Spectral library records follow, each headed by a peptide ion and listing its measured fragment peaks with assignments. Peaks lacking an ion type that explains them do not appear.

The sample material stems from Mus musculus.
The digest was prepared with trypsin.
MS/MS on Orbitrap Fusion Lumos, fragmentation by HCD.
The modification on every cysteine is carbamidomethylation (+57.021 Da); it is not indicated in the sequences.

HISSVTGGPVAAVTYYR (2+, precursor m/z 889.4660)
m=223.154;h=1000 a2,
m=251.149;h=976 b2,
m=1527.777;h=863 y15,
m=1254.645;h=589 y12,
m=1153.597;h=351 y11,
m=880.448;h=212 parent-H2O^2,
m=1039.557;h=196 y9,
m=506.270;h=191 b5-H2O,
m=1096.574;h=160 y10,
m=338.180;h=122 b3,
m=602.291;h=106 y4,
m=524.282;h=105 b5,
m=739.366;h=98 b8,
m=1440.726;h=93 b15,
m=216.097;h=79 int. TGG,
m=407.200;h=78 b4-H2O,
m=425.212;h=78 b4,
m=935.482;h=74 b10,
m=1353.713;h=73 y13,
m=772.392;h=70 y6,
m=1640.864;h=68 y16,
m=607.318;h=66 b6-H2O,
m=496.287;h=64 a5,
m=320.169;h=59 b3-H2O,
m=175.118;h=57 y1,
m=315.165;h=55 int. VTGG
P(correct): 0.99

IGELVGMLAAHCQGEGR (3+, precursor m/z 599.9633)
m=300.155;h=1000 b3,
m=643.790;h=969 y12^2,
m=693.326;h=585 y13^2,
m=985.430;h=521 y9,
m=706.293;h=501 y6,
m=914.388;h=492 y8,
m=171.112;h=490 b2,
m=842.900;h=340 y16^2,
m=493.217;h=326 y9^2,
m=549.759;h=246 y10^2,
m=1098.511;h=229 y10,
m=749.870;h=210 y14^2,
m=413.239;h=208 b4,
m=232.140;h=205 y2,
m=422.179;h=195 y7^2,
m=302.153;h=194 int. GML,
m=615.283;h=193 y11^2,
m=1287.580;h=184 y12 isotope,
m=185.165;h=180 int. LV-CO,
m=399.222;h=173 int. GELV,
m=546.265;h=170 y5,
m=1286.584;h=142 y12,
m=187.070;h=133 int. GE,
m=272.160;h=129 a3,
m=143.117;h=116 a2,
m=213.159;h=111 int. LV,
m=175.119;h=111 y1
P(correct): 0.99